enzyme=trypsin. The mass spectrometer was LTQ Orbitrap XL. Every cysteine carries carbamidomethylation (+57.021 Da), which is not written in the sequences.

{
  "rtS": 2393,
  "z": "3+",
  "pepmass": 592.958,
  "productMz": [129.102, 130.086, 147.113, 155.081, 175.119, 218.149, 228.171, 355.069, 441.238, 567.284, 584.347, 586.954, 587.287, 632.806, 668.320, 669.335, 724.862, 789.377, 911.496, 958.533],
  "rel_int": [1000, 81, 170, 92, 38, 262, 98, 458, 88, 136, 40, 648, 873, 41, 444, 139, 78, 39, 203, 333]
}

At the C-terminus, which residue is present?
Lysine, K.

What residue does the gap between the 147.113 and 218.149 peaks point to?
The spacing comes out at 71.036. That corresponds to alanine (A), residue mass 71.037.

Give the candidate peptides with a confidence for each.
QAEIAMHDKKYDEAK (almost certain)

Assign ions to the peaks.
y(1)+ = 147.113 | y(2)+ = 218.149 | y(7)++ = 441.238 | y(9)++ = 567.284 | y(10)++ = 632.806 | y(11)++ = 668.320 | y(12)++ = 724.862 | y(13)++ = 789.377 | y(1)-H2O+ = 129.102 | y(1)-NH3+ = 130.086 | parent-H2O+++ = 586.954 | parent-NH3+++ = 587.287

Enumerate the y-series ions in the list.
y1, y2, y7, y9, y10, y11, y12 and y13.